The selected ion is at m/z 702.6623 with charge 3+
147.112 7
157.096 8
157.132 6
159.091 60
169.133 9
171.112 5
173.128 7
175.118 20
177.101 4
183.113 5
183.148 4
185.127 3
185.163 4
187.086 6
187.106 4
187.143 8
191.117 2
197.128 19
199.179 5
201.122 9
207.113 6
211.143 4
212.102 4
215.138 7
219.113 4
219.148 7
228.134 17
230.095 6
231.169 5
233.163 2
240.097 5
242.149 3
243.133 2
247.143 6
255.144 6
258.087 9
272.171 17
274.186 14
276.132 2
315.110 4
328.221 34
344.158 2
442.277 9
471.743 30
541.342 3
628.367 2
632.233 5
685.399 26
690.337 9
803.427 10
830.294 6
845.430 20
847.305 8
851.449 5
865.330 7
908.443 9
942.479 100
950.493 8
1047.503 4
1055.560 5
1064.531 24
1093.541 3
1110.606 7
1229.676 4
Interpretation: QFGSDDQSWLPC[Carbamidomethyl]GSVAVPR
P(correct): 0.99
Modified residues: carbamidomethylation on C12
Theoretical neutral mass: 2104.9636 Da
Matched intensity: 56%
Cleavages seen: 11 of 18
From protein: Uncharacterized protein (PHATRDRAFT_41522, B7GEF9)
Organism: Phaeodactylum tricornutum
Assigned peaks:
- y9, 942.479
- imm(W), 159.091
- y9 2+, 471.743
- y7, 685.399
- y1, 175.118
- y8, 845.430
- VP internal, 197.128
- y2, 272.171
- VP-CO internal, 169.133
- y4, 442.277
- b8-H2O, 847.305
- b8, 865.330
- y2-NH3, 255.144
- y10, 1055.560
- VA internal, 171.112
- b6-H2O, 632.233
- LP internal, 211.143
- SV internal, 187.106
- LP-CO internal, 183.148
- PC[Carbamidomethyl]G internal, 315.110
- y5, 541.342
- b2, 276.132
- y6, 628.367

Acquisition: The biological material was derived from Phaeodactylum tricornutum. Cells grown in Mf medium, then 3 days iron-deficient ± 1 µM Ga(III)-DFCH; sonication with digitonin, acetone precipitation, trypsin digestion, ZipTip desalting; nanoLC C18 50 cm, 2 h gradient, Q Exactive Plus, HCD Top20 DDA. Protein digestion was performed with trypsin. Source instrument: Q Exactive Plus.